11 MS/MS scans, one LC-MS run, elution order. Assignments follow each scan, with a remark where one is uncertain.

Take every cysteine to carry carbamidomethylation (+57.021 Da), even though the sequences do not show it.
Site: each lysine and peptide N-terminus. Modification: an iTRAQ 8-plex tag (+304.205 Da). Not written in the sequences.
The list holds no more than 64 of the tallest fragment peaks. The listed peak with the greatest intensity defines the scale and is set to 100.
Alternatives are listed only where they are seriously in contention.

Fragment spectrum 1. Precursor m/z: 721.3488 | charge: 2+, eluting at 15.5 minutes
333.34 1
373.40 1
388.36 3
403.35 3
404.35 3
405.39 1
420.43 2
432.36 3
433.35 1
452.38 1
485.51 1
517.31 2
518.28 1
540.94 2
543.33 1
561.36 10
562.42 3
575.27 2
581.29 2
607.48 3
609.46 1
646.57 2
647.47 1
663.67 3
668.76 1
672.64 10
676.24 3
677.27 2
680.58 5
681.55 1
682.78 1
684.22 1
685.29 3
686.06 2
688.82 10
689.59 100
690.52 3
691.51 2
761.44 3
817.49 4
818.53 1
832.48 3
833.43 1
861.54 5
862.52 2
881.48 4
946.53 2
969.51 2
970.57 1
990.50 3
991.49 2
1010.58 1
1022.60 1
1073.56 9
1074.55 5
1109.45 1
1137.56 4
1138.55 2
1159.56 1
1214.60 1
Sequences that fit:
#1 M(+15.99)EGQDEVSAR [90%]
Fragment annotation:
333.34 1 none
373.40 1 none
388.36 3 none
403.35 3 none
404.35 3 none
405.39 1 none
420.43 2 none
432.36 3 y4
433.35 1 y4+i
452.38 1 none
485.51 1 none
517.31 2 none
518.28 1 none
540.94 2 none
543.33 1 none
561.36 10 y5
562.42 3 y5+i
575.27 2 none
581.29 2 b2
607.48 3 none
609.46 1 none
646.57 2 none
647.47 1 none
663.67 3 none
668.76 1 none
672.64 10 none
676.24 3 none
677.27 2 none
680.58 5 none
681.55 1 none
682.78 1 none
684.22 1 none
685.29 3 none
686.06 2 none
688.82 10 none
689.59 100 none
690.52 3 none
691.51 2 none
761.44 3 none
817.49 4 none
818.53 1 none
832.48 3 none
833.43 1 none
861.54 5 y8
862.52 2 y8+i
881.48 4 b5
946.53 2 none
969.51 2 none
970.57 1 none
990.50 3 y9
991.49 2 y9+i
1010.58 1 none
1022.60 1 none
1073.56 9 none
1074.55 5 none
1109.45 1 none
1137.56 4 none
1138.55 2 none
1159.56 1 none
1214.60 1 none

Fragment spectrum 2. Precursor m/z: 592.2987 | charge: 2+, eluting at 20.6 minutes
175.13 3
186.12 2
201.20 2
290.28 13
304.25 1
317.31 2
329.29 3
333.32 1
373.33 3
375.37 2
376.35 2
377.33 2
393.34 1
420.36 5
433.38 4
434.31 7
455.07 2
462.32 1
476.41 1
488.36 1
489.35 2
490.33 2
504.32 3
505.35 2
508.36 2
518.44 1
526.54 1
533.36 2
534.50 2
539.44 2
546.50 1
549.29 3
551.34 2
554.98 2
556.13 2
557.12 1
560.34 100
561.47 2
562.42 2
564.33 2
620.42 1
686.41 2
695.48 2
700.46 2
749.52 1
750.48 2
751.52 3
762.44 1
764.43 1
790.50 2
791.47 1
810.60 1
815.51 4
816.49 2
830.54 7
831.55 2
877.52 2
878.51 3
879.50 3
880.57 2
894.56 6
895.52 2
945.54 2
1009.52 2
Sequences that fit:
#1 EVSMEER [35%]
#2 anything else [65%]
Fragment annotation:
175.13 3 y1
186.12 2 none
201.20 2 none
290.28 13 none
304.25 1 none
317.31 2 none
329.29 3 none
333.32 1 none
373.33 3 none
375.37 2 none
376.35 2 none
377.33 2 none
393.34 1 none
420.36 5 none
433.38 4 y3
434.31 7 b1
455.07 2 none
462.32 1 none
476.41 1 none
488.36 1 none
489.35 2 none
490.33 2 none
504.32 3 none
505.35 2 none
508.36 2 none
518.44 1 none
526.54 1 none
533.36 2 b2
534.50 2 none
539.44 2 none
546.50 1 none
549.29 3 none
551.34 2 none
554.98 2 none
556.13 2 none
557.12 1 none
560.34 100 none
561.47 2 none
562.42 2 none
564.33 2 y4
620.42 1 none
686.41 2 none
695.48 2 none
700.46 2 none
749.52 1 none
750.48 2 y6
751.52 3 b4
762.44 1 none
764.43 1 none
790.50 2 none
791.47 1 none
810.60 1 none
815.51 4 none
816.49 2 none
830.54 7 none
831.55 2 none
877.52 2 none
878.51 3 none
879.50 3 none
880.57 2 none
894.56 6 none
895.52 2 none
945.54 2 none
1009.52 2 none

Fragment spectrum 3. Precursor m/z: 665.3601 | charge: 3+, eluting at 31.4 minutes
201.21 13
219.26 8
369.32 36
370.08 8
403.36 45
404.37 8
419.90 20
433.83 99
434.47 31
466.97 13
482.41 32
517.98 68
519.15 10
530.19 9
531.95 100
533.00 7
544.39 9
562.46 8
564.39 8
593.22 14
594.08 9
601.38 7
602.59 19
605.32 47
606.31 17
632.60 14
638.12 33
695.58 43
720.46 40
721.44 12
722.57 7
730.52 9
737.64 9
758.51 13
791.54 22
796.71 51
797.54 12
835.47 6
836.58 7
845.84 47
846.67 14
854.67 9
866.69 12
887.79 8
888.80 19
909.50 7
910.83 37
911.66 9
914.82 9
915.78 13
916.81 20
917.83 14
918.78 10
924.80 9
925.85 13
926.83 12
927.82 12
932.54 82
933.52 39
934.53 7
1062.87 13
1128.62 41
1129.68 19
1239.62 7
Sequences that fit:
#1 KEPVPDDSDLDR [99%]
Fragment annotation:
201.21 13 none
219.26 8 none
369.32 36 b1(2+)
370.08 8 none
403.36 45 y3
404.37 8 y3+i
419.90 20 none
433.83 99 b2(2+)
434.47 31 none
466.97 13 y8(2+)
482.41 32 b3(2+)
517.98 68 none
519.15 10 none
530.19 9 none
531.95 100 b4(2+)
533.00 7 none
544.39 9 none
562.46 8 none
564.39 8 none
593.22 14 none
594.08 9 none
601.38 7 none
602.59 19 none
605.32 47 y5
606.31 17 y5+i
632.60 14 none
638.12 33 b6(2+)
695.58 43 b7(2+)
720.46 40 y6
721.44 12 y6+i
722.57 7 none
730.52 9 none
737.64 9 b1
758.51 13 none
791.54 22 none
796.71 51 b9(2+)
797.54 12 none
835.47 6 y7
836.58 7 none
845.84 47 none
846.67 14 none
854.67 9 none
866.69 12 b2
887.79 8 none
888.80 19 none
909.50 7 none
910.83 37 b11(2+)
911.66 9 none
914.82 9 none
915.78 13 none
916.81 20 none
917.83 14 none
918.78 10 none
924.80 9 none
925.85 13 none
926.83 12 none
927.82 12 none
932.54 82 y8
933.52 39 y8+i
934.53 7 none
1062.87 13 b4
1128.62 41 y10
1129.68 19 y10+i
1239.62 7 y11-H2O

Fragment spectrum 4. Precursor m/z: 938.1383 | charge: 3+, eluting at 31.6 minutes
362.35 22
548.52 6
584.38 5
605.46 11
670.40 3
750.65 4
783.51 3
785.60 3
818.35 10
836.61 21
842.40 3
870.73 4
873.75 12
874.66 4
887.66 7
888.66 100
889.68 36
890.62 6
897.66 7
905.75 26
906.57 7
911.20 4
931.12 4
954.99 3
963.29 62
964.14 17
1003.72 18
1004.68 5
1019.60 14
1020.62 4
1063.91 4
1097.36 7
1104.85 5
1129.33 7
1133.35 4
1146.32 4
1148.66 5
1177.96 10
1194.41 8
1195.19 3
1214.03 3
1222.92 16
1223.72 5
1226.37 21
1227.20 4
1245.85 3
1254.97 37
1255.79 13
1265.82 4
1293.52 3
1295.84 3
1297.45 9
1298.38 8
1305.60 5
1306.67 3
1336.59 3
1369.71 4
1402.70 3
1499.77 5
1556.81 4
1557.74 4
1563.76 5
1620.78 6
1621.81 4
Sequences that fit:
#1 GPPPPPGDENREM(+15.99)DDPSVGPK [99%]
Fragment annotation:
362.35 22 b1
548.52 6 y2
584.38 5 none
605.46 11 y3
670.40 3 none
750.65 4 b5
783.51 3 none
785.60 3 none
818.35 10 none
836.61 21 none
842.40 3 none
870.73 4 none
873.75 12 none
874.66 4 none
887.66 7 none
888.66 100 y6
889.68 36 y6+i
890.62 6 none
897.66 7 y13(2+)
905.75 26 b14(2+)
906.57 7 none
911.20 4 none
931.12 4 none
954.99 3 none
963.29 62 b15(2+)
964.14 17 none
1003.72 18 y7
1004.68 5 y7+i
1019.60 14 b8
1020.62 4 b8+i
1063.91 4 none
1097.36 7 none
1104.85 5 b18(2+)
1129.33 7 y18(2+)
1133.35 4 b19(2+)
1146.32 4 none
1148.66 5 b9
1177.96 10 y19(2+)
1194.41 8 none
1195.19 3 none
1214.03 3 none
1222.92 16 none
1223.72 5 none
1226.37 21 y20(2+)
1227.20 4 none
1245.85 3 none
1254.97 37 none
1255.79 13 none
1265.82 4 y9
1293.52 3 none
1295.84 3 none
1297.45 9 none
1298.38 8 none
1305.60 5 none
1306.67 3 none
1336.59 3 none
1369.71 4 none
1402.70 3 none
1499.77 5 none
1556.81 4 none
1557.74 4 none
1563.76 5 none
1620.78 6 none
1621.81 4 none

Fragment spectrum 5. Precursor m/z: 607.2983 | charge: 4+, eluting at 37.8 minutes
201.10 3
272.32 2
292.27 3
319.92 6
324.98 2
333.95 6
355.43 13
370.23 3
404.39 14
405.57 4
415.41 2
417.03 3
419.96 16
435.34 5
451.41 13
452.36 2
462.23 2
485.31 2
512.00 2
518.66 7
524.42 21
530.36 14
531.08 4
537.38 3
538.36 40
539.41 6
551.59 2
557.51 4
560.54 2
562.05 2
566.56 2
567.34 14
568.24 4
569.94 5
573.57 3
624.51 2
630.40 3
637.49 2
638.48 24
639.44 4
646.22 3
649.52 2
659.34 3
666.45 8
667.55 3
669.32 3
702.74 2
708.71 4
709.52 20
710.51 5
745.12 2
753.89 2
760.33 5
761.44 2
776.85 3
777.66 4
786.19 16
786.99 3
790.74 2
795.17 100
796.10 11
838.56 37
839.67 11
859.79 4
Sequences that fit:
#1 VYAAEPSNADDCYQSK [99%]
Fragment annotation:
201.10 3 none
272.32 2 none
292.27 3 none
319.92 6 none
324.98 2 none
333.95 6 none
355.43 13 b4(2+)
370.23 3 none
404.39 14 b1
405.57 4 b1+i
415.41 2 none
417.03 3 none
419.96 16 b5(2+)
435.34 5 none
451.41 13 y1
452.36 2 y1+i
462.23 2 none
485.31 2 none
512.00 2 none
518.66 7 none
524.42 21 none
530.36 14 none
531.08 4 none
537.38 3 none
538.36 40 y2
539.41 6 none
551.59 2 none
557.51 4 none
560.54 2 none
562.05 2 none
566.56 2 none
567.34 14 b2
568.24 4 b2+i
569.94 5 none
573.57 3 none
624.51 2 none
630.40 3 none
637.49 2 none
638.48 24 b3
639.44 4 b3+i
646.22 3 none
649.52 2 none
659.34 3 none
666.45 8 y3
667.55 3 y3+i
669.32 3 none
702.74 2 none
708.71 4 none
709.52 20 b4
710.51 5 none
745.12 2 none
753.89 2 none
760.33 5 none
761.44 2 none
776.85 3 none
777.66 4 none
786.19 16 none
786.99 3 none
790.74 2 none
795.17 100 y11(2+)
796.10 11 none
838.56 37 b5
839.67 11 b5+i
859.79 4 none

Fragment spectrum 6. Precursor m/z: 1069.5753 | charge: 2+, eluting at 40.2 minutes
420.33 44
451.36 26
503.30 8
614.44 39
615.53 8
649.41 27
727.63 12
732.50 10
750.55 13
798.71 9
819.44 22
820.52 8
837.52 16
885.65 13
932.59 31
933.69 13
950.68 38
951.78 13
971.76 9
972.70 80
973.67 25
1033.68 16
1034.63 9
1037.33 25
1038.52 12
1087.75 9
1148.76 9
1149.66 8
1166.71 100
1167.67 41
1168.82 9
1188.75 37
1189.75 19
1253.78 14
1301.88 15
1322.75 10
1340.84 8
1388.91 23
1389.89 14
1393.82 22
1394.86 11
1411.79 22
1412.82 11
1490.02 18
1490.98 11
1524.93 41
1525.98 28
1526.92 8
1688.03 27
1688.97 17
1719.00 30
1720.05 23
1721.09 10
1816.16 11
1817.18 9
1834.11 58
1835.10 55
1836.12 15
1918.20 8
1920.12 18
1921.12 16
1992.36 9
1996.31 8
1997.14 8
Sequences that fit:
#1 DTQTSITDSSAIYK [99%]
Fragment annotation:
420.33 44 b1
451.36 26 y1
503.30 8 b2-H2O
614.44 39 y2
615.53 8 y2+i
649.41 27 b3
727.63 12 y3
732.50 10 b4-H2O
750.55 13 b4
798.71 9 y4
819.44 22 b5-H2O
820.52 8 none
837.52 16 b5
885.65 13 y5
932.59 31 b6-H2O
933.69 13 b6-H2O+i
950.68 38 b6
951.78 13 b6+i
971.76 9 none
972.70 80 y6
973.67 25 y6+i
1033.68 16 b7-H2O
1034.63 9 none
1037.33 25 none
1038.52 12 none
1087.75 9 y7
1148.76 9 b8-H2O
1149.66 8 none
1166.71 100 b8
1167.67 41 b8+i
1168.82 9 none
1188.75 37 y8
1189.75 19 y8+i
1253.78 14 b9
1301.88 15 y9
1322.75 10 b10-H2O
1340.84 8 b10
1388.91 23 y10
1389.89 14 y10+i
1393.82 22 b11-H2O
1394.86 11 b11-H2O+i
1411.79 22 b11
1412.82 11 b11+i
1490.02 18 y11
1490.98 11 y11+i
1524.93 41 b12
1525.98 28 b12+i
1526.92 8 none
1688.03 27 b13
1688.97 17 b13+i
1719.00 30 y13
1720.05 23 y13+i
1721.09 10 none
1816.16 11 none
1817.18 9 none
1834.11 58 none
1835.10 55 none
1836.12 15 none
1918.20 8 none
1920.12 18 none
1921.12 16 none
1992.36 9 none
1996.31 8 none
1997.14 8 none

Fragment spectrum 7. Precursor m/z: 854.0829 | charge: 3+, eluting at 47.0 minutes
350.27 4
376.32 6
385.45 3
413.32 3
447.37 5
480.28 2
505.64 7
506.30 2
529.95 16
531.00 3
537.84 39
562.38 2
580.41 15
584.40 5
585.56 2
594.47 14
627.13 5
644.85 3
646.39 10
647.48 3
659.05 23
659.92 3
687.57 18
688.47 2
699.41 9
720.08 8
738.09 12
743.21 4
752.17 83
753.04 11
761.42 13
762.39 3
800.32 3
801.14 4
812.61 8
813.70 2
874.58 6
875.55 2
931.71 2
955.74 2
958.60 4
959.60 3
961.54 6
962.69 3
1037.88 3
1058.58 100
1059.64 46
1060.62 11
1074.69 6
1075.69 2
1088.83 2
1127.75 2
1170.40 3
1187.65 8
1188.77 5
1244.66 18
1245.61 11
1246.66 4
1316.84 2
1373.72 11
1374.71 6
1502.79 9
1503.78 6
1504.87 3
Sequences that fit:
#1 AAHDLM(+15.99)DIEGEPSLDCTPIR [99%]
Fragment annotation:
350.27 4 b4(2+)
376.32 6 b1
385.45 3 y3
413.32 3 none
447.37 5 b2
480.28 2 b6(2+)
505.64 7 none
506.30 2 none
529.95 16 y9(2+)
531.00 3 none
537.84 39 b7(2+)
562.38 2 none
580.41 15 none
584.40 5 b3
585.56 2 b3+i
594.47 14 y10(2+) or b8(2+)
627.13 5 none
644.85 3 none
646.39 10 y5
647.48 3 y5+i
659.05 23 b9(2+)
659.92 3 none
687.57 18 y12(2+) or b10(2+)
688.47 2 none
699.41 9 b4
720.08 8 none
738.09 12 none
743.21 4 none
752.17 83 b11(2+)
753.04 11 none
761.42 13 y6
762.39 3 y6+i
800.32 3 none
801.14 4 none
812.61 8 b5
813.70 2 b5+i
874.58 6 y7
875.55 2 y7+i
931.71 2 none
955.74 2 none
958.60 4 none
959.60 3 b6
961.54 6 y8
962.69 3 y8+i
1037.88 3 none
1058.58 100 y9
1059.64 46 y9+i
1060.62 11 none
1074.69 6 b7
1075.69 2 b7+i
1088.83 2 none
1127.75 2 none
1170.40 3 none
1187.65 8 none
1188.77 5 none
1244.66 18 y11
1245.61 11 y11+i
1246.66 4 none
1316.84 2 b9
1373.72 11 y12 or b10
1374.71 6 none
1502.79 9 b11
1503.78 6 b11+i
1504.87 3 none

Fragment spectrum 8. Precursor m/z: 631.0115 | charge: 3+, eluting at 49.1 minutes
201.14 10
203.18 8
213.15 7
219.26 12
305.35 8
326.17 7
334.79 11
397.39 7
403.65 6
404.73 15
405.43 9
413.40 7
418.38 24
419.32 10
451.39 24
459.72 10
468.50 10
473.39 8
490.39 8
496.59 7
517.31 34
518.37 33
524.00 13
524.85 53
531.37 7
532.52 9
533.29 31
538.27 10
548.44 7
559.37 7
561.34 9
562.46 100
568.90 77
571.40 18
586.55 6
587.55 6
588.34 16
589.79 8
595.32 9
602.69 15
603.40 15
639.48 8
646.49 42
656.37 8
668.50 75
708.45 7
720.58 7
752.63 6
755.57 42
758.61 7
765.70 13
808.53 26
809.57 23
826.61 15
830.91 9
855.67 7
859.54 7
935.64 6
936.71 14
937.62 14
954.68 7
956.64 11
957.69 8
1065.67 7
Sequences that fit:
#1 IDLYQQASPPDALR [99%]
Fragment annotation:
201.14 10 none
203.18 8 none
213.15 7 none
219.26 12 none
305.35 8 none
326.17 7 none
334.79 11 y6(2+)
397.39 7 none
403.65 6 none
404.73 15 none
405.43 9 none
413.40 7 none
418.38 24 b1
419.32 10 none
451.39 24 none
459.72 10 none
468.50 10 none
473.39 8 none
490.39 8 none
496.59 7 none
517.31 34 none
518.37 33 none
524.00 13 none
524.85 53 none
531.37 7 none
532.52 9 none
533.29 31 none
538.27 10 none
548.44 7 none
559.37 7 none
561.34 9 none
562.46 100 none
568.90 77 b7(2+)
571.40 18 y5
586.55 6 none
587.55 6 none
588.34 16 none
589.79 8 none
595.32 9 none
602.69 15 none
603.40 15 b8-H2O(2+)
639.48 8 none
646.49 42 b3
656.37 8 none
668.50 75 y6
708.45 7 none
720.58 7 none
752.63 6 none
755.57 42 y7
758.61 7 none
765.70 13 none
808.53 26 y8-H2O
809.57 23 none
826.61 15 y8
830.91 9 none
855.67 7 none
859.54 7 none
935.64 6 none
936.71 14 none
937.62 14 b5
954.68 7 y9
956.64 11 none
957.69 8 none
1065.67 7 b6

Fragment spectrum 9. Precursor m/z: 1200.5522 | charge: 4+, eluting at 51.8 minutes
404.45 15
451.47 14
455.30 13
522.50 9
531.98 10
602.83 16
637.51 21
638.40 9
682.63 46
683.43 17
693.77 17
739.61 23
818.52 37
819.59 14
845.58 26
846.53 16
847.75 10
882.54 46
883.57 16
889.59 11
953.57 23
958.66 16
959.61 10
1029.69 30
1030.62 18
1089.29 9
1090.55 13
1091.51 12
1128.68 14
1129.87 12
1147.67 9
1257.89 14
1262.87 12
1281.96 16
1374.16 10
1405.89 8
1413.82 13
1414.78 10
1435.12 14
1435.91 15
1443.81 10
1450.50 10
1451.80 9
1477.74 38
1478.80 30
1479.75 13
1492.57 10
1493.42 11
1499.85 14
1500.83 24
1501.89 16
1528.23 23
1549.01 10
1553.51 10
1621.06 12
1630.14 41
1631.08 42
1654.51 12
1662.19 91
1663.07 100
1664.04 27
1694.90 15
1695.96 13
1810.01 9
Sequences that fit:
#1 VSM(+15.99)EDAHNCIPELDNETAM(+15.99)FSVYDGHGGEEVALYCAK [99%]
Fragment annotation:
404.45 15 b1
451.47 14 y1
455.30 13 none
522.50 9 y2
531.98 10 none
602.83 16 b8(2+)
637.51 21 none
638.40 9 none
682.63 46 y3
683.43 17 y3+i
693.77 17 none
739.61 23 b10(2+)
818.52 37 y19(3+)
819.59 14 none
845.58 26 y4
846.53 16 y4+i
847.75 10 none
882.54 46 b5
883.57 16 b5+i
889.59 11 none
953.57 23 b6
958.66 16 y5
959.61 10 y5+i
1029.69 30 y6
1030.62 18 y6+i
1089.29 9 none
1090.55 13 b7
1091.51 12 none
1128.68 14 y7
1129.87 12 y7+i
1147.67 9 none
1257.89 14 y8
1262.87 12 y20(2+)
1281.96 16 none
1374.16 10 none
1405.89 8 none
1413.82 13 none
1414.78 10 none
1435.12 14 y23(2+)
1435.91 15 none
1443.81 10 y10
1450.50 10 b36(3+)
1451.80 9 none
1477.74 38 b10
1478.80 30 b10+i
1479.75 13 none
1492.57 10 y24(2+)
1493.42 11 none
1499.85 14 none
1500.83 24 y11
1501.89 16 y11+i
1528.23 23 none
1549.01 10 y25(2+)
1553.51 10 b24(2+)
1621.06 12 none
1630.14 41 none
1631.08 42 none
1654.51 12 none
1662.19 91 y27(2+)
1663.07 100 none
1664.04 27 none
1694.90 15 y13
1695.96 13 y13+i
1810.01 9 y14

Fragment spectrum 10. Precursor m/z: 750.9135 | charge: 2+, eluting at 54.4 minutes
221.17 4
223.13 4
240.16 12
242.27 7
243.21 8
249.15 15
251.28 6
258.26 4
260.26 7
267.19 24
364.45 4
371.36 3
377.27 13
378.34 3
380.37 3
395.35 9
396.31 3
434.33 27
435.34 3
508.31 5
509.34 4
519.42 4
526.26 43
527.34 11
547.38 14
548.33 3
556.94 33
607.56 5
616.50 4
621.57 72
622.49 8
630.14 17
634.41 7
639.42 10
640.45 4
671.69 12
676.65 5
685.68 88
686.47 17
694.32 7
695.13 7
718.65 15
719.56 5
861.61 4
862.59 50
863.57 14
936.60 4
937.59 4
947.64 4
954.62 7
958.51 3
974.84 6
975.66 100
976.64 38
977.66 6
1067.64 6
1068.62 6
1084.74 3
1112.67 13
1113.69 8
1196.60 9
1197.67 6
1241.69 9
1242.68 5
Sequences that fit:
#1 ELSDIIHEQI [65%]
#2 ELSDIIHEQL [35%]
Mass alone cannot separate the I and L versions.
Fragment annotation for the leading candidate:
221.17 4 none
223.13 4 none
240.16 12 none
242.27 7 y2-H2O
243.21 8 y2-NH3
249.15 15 none
251.28 6 none
258.26 4 none
260.26 7 y2
267.19 24 none
364.45 4 none
371.36 3 none
377.27 13 none
378.34 3 none
380.37 3 none
395.35 9 none
396.31 3 none
434.33 27 b1
435.34 3 b1+i
508.31 5 y4-H2O
509.34 4 none
519.42 4 a2
526.26 43 y4
527.34 11 y4+i
547.38 14 b2
548.33 3 b2+i
556.94 33 b7(2+)
607.56 5 none
616.50 4 b3-H2O
621.57 72 b8(2+)
622.49 8 none
630.14 17 none
634.41 7 b3
639.42 10 y5
640.45 4 y5+i
671.69 12 none
676.65 5 none
685.68 88 b9(2+)
686.47 17 none
694.32 7 none
695.13 7 none
718.65 15 none
719.56 5 none
861.61 4 none
862.59 50 b5
863.57 14 b5+i
936.60 4 y8-H2O
937.59 4 y8-NH3
947.64 4 a6
954.62 7 y8
958.51 3 none
974.84 6 none
975.66 100 b6
976.64 38 b6+i
977.66 6 none
1067.64 6 y9
1068.62 6 none
1084.74 3 a7
1112.67 13 b7
1113.69 8 b7+i
1196.60 9 none
1197.67 6 none
1241.69 9 b8
1242.68 5 b8+i

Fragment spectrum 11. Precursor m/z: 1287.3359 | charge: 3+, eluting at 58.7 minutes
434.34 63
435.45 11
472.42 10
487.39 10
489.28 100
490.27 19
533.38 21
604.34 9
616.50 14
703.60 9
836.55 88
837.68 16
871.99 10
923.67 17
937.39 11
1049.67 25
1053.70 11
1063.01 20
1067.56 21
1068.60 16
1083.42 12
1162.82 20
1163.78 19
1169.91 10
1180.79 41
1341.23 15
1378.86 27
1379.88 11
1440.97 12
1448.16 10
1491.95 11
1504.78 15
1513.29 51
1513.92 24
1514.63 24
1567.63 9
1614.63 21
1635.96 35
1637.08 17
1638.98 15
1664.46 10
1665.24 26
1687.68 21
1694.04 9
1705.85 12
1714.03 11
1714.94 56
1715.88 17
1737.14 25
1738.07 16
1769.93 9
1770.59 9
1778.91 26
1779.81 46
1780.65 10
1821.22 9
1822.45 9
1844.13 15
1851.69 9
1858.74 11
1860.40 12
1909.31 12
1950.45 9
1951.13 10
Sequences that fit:
#1 EVTSDSGSIVVSGLTPGVEYTYTIQVLRDGQER [90%]
Fragment annotation:
434.34 63 b1
435.45 11 b1+i
472.42 10 none
487.39 10 none
489.28 100 y4
490.27 19 y4+i
533.38 21 b2
604.34 9 y5
616.50 14 b3-H2O
703.60 9 none
836.55 88 b5
837.68 16 b5+i
871.99 10 none
923.67 17 b6
937.39 11 none
1049.67 25 b8-H2O
1053.70 11 y18-H2O(2+)
1063.01 20 y18(2+)
1067.56 21 b8
1068.60 16 b8+i
1083.42 12 none
1162.82 20 none
1163.78 19 none
1169.91 10 y20(2+)
1180.79 41 b9
1341.23 15 none
1378.86 27 b11
1379.88 11 b11+i
1440.97 12 y26(2+)
1448.16 10 none
1491.95 11 none
1504.78 15 none
1513.29 51 none
1513.92 24 none
1514.63 24 none
1567.63 9 none
1614.63 21 none
1635.96 35 b14
1637.08 17 b14+i
1638.98 15 none
1664.46 10 y31(2+)
1665.24 26 none
1687.68 21 none
1694.04 9 none
1705.85 12 none
1714.03 11 y32(2+)
1714.94 56 b30(2+)
1715.88 17 none
1737.14 25 b15
1738.07 16 b15+i
1769.93 9 none
1770.59 9 none
1778.91 26 b31(2+)
1779.81 46 none
1780.65 10 none
1821.22 9 none
1822.45 9 none
1844.13 15 none
1851.69 9 none
1858.74 11 none
1860.40 12 none
1909.31 12 none
1950.45 9 none
1951.13 10 none

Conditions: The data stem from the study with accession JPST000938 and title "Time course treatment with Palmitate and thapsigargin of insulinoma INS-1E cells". The specimen is from Rattus rattus. Sample details: material: INS-1E insulinoma cells; strain: INS-1E. For digestion, trypsin was used. The instrument in this experiment was LTQ Orbitrap Velos; ions were fragmented by CID. Fragment m/z values are accurate only to about 0.5.